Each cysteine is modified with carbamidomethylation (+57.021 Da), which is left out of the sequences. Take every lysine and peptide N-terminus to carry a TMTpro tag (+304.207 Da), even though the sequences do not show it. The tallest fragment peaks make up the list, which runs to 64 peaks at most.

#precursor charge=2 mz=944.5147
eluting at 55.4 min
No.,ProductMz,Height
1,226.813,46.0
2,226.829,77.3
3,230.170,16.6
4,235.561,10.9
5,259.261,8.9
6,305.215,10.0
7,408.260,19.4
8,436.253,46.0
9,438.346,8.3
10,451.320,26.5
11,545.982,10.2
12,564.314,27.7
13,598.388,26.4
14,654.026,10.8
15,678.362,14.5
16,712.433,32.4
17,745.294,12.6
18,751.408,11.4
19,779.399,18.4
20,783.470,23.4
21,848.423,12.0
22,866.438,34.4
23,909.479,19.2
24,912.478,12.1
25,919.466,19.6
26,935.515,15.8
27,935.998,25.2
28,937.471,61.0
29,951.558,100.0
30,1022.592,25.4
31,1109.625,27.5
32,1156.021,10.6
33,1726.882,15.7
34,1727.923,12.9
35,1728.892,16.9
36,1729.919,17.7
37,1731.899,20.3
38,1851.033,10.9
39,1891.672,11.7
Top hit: MQNTSAPAANFK
Confidence in the match: 0.99
Modified residues: only the fixed ones; Theoretical neutral mass: 1887.0170 Da; Matched intensity: 64%; Backbone bonds with an ion: 10 of 11; From protein: DUF306 domain-containing protein (Bd2650, Q6MJW6); Species: Bdellovibrio bacteriovorus; Precursor neutral mass: 1887.015 Da; Order not fixed by the main ion series: P7-A8
Peak assignments: y6 at 951.558 | b6 at 937.471 | b1 at 436.253 | b5 at 866.438 | y3 at 712.433 | b2 at 564.314 | y8 at 1109.625 | y1 at 451.320 | y2 at 598.388 | y7 at 1022.592 | prec-NH3^2+ at 935.998 | y4 at 783.470 | b6-H2O at 919.466 | a1 at 408.260 | a6 at 909.479 | b4 at 779.399 | prec-H2O^2+ at 935.515 | b3 at 678.362 | b5-H2O at 848.423 | a4 at 751.408 | tag ion at 305.215

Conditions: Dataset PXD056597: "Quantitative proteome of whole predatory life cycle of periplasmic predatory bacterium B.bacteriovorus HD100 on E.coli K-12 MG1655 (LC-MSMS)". Sample source (organism): Bdellovibrio bacteriovorus HD100. Recorded for this sample: strain: HD100 and K-12 MG1655; material: cell pellet; genotype: wild type; medium: Ca/HEPES buffer. Protease: trypsin. Acquisition was done on Orbitrap Fusion Lumos.